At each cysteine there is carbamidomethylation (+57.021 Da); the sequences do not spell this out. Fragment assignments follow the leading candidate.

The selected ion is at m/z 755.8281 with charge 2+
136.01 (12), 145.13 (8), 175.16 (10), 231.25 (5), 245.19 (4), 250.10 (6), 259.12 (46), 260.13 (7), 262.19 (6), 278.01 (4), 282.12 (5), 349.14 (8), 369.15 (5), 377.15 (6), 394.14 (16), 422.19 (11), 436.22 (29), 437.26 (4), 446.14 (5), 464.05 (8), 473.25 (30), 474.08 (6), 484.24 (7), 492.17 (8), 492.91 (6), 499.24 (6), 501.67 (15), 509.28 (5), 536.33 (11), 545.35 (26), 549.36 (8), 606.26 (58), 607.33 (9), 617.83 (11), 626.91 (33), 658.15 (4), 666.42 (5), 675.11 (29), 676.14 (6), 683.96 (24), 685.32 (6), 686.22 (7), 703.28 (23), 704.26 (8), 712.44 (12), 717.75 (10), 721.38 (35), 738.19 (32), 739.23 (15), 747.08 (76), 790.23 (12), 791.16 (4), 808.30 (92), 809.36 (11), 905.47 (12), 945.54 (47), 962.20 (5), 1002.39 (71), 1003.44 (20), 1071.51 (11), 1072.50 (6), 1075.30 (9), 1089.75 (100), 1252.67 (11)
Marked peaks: {"y11": 1089.75, "y8": 808.30, "parent-H2O++": 747.08, "y10": 1002.39, "y6": 606.26, "y9": 945.54, "b3": 259.12, "y7": 721.38, "y12++": 626.91, "y9++": 473.25, "y4": 436.22, "y11++": 545.35, "y13++": 683.96, "b7": 703.28, "y10 isotope": 1003.44, "a4": 394.14, "y10++": 501.67, "b9": 905.47, "y14++": 712.44, "b8": 790.23, "Imm-Y": 136.01, "y12-H2O++": 617.83, "y12": 1252.67, "b4": 422.19, "y8 isotope": 809.36, "y11-H2O": 1071.51, "y11-H2O++": 536.33, "y1": 175.16, "y6 isotope": 607.33, "b11": 1075.30, "y5": 549.36, "b5-NH3": 492.17, "y3": 349.14, "b2": 145.13, "b7-NH3": 686.22, "y2": 262.19, "b7-H2O": 685.32, "b10": 962.20, "b5": 509.28, "a3": 231.25, "y4 isotope": 437.26, "b8 isotope": 791.16, "y2-NH3": 245.19}
Peptide: SGNYSGHSDGISSSR
Est. probability: 0.99
Mods: none; Molecular formula: C59H91N21O26; Error: -1.8 ppm; Cleavages seen: 14 of 14; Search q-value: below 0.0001; Protein match: Rho GTPase-activating protein 21 (ARHGAP21, Q5T5U3); Organism: Homo sapiens; Neutral mass: 1509.642 Da; Residues whose order the peaks leave open: none

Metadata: Organisms in this study: Homo sapiens and Human coronavirus OC43. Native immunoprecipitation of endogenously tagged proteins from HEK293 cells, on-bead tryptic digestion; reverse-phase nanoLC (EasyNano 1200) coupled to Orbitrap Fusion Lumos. The sample: strain: HEK293; material: cells. Cleaved with trypsin. Instrument and fragmentation method: Orbitrap Fusion Lumos, HCD. Expect fragment mass errors of up to 0.5 m/z.